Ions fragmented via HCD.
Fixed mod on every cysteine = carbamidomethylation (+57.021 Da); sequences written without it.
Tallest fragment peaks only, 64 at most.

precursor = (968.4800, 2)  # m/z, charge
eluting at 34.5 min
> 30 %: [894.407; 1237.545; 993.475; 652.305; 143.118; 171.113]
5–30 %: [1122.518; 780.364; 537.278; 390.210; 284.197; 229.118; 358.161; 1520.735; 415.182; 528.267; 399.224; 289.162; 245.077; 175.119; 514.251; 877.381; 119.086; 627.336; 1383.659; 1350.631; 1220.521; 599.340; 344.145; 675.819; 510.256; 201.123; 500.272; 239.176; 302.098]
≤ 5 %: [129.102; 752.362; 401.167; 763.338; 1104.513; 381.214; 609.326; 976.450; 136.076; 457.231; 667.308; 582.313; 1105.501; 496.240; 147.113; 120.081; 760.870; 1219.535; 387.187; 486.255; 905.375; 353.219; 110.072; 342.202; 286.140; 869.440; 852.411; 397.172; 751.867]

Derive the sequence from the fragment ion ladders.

From precursor m/z 968.4800 and charge 2+, the neutral mass comes to 1934.945 Da.

Beginning at water plus a proton (19.018), read the y ions from the C-terminus:
y1 175.119: +156.101 = R
y2 289.162: +114.043 = N
y3 390.210: +101.048 = T
y4 537.278: +147.068 = F
y5 652.305: +115.027 = D
y6 780.364: +128.059 = Q
y7 894.407: +114.043 = N
y8 993.475: +99.068 = V
y9 1122.518: +129.043 = E
y10 1237.545: +115.027 = D
y11 1350.631: +113.086 = L/I
y13 1520.735: +170.104 = possibly A + V, or G + L/I (order not shown)
From the last y ion up to MH+: 415.22 = unidentified residues

These singly charged ions give only part of the sequence: [gap 415.22][gap 170.104]LDEVNQDFTNR. L stands for leucine or isoleucine, which have the same mass.

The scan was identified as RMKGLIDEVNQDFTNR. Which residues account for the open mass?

Gap 415.22 -> RMK (415.237)
Gap 170.104 -> GL (170.106)
Peptide mass: 1934.963 Da (calculated).

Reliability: 90%
Peak annotations: 120.081 (F immonium); 143.118 (internal GL-CO); 171.113 (internal GL); 175.119 (y1+); 201.123 (internal ID-CO); 229.118 (internal ID); 245.077 (internal DE); 284.197 (internal GLI); 289.162 (y2+); 342.202 (internal LID); 344.145 (internal DEV); 358.161 (internal IDE); 390.210 (y3+); 399.224 (internal GLID); 457.231 (internal IDEV); 537.278 (y4+); 652.305 (y5+); 667.308 (y11-NH3++); 675.819 (y11++); 751.867 (y13-H2O++); 752.362 (y13-NH3++); 760.870 (y13++); 763.338 (y6-NH3+); 780.364 (y6+); 877.381 (y7-NH3+); 894.407 (y7+); 976.450 (y8-NH3+); 993.475 (y8+); 1104.513 (y9-H2O+); 1105.501 (y9-NH3+); 1122.518 (y9+); 1219.535 (y10-H2O+); 1220.521 (y10-NH3+); 1237.545 (y10+); 1350.631 (y11+); 1520.735 (y13+)